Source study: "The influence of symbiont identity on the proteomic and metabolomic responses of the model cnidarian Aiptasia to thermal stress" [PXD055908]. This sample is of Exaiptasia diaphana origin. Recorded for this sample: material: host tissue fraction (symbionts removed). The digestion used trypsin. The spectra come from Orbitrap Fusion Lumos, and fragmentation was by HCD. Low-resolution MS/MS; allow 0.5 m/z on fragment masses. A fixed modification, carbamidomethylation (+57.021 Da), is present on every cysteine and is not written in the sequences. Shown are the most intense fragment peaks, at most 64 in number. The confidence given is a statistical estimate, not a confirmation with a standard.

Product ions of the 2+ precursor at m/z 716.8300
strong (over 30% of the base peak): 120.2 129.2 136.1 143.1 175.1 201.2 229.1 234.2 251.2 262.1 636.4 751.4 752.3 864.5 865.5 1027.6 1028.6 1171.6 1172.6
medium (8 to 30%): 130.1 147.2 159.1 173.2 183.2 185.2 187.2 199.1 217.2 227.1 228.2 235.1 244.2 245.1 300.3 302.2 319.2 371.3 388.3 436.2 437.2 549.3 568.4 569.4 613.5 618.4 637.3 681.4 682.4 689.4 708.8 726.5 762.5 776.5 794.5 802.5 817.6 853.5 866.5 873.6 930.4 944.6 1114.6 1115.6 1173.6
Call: NFGSYLDSLTCR
Match probability: 99%
PTMs: only the fixed ones
Matched intensity: 57%
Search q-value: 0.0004
Source protein: Uncharacterized protein (A0A913YLB2)
Position in protein: 88-99
Species: Exaiptasia diaphana
Order not fixed by the main ion series: N1-F2, T10-C11
Annotation: 175.1 = y1 +R; 436.2 = y3 +TC; 549.3 = y4 +L; 636.4 = y5 +S; 751.4 = y6 +D; 864.5 = y7 +L; 1027.6 = y8 +Y; 1114.6 = y9 +S; 1171.6 = y10 +G; 262.1 = b2 +NF; 319.2 = b3 +G; 569.4 = b5 +SY; 244.2 = b2-H2O; 245.1 = b2-NH3; 302.2 = b3-NH3; 388.3 = b4-H2O; 234.2 = a2; 120.2 = Imm-F; 136.1 = Imm-Y; 637.3 = y5 M+1; 752.3 = y6 M+1; 865.5 = y7 M+1; 1028.6 = y8 M+1; 1115.6 = y9 M+1; 1172.6 = y10 M+1